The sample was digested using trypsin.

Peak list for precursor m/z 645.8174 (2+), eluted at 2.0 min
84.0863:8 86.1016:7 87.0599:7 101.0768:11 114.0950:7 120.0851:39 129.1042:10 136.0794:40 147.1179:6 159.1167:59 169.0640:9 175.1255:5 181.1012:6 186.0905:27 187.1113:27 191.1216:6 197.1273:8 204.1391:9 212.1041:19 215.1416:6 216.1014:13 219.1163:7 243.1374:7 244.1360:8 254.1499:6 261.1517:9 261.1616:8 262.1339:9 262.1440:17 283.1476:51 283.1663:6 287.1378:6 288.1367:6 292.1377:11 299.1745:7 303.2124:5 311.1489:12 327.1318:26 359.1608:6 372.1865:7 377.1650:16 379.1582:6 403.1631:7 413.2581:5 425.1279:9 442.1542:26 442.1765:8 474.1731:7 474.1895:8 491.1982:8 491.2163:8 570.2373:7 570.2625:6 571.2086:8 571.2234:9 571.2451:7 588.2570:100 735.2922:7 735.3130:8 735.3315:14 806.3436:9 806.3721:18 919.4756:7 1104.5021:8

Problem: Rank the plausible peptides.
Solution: SVGQIAFPNDDK
Estimated confidence: very strong, 99%
Runners-up: -

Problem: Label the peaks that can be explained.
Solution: 129.1042 [y1-H2O], 147.1179 [y1], 159.1167 [a2], 187.1113 [b2], 244.1360 [b3], 262.1440 [y2], 299.1745 [GQI internal], 327.1318 [PND internal], 359.1608 [y3-H2O], 372.1865 [b4], 377.1650 [y3], 442.1542 [PNDD internal], 474.1895 [y4-NH3], 491.2163 [y4], 570.2625 [y5-H2O], 571.2451 [y5-NH3], 588.2570 [y5], 735.3315 [y6], 806.3721 [y7], 919.4756 [y8], 1104.5021 [y10]

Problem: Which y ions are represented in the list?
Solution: y1, y2, y3, y4, y5, y6, y7, y8 and y10.

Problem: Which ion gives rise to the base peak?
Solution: The peak at m/z 588.2570 is assigned to y5, which represents the last 5 residues (PNDDK), charge 1+.

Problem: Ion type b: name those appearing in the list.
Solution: b2, b3 and b4.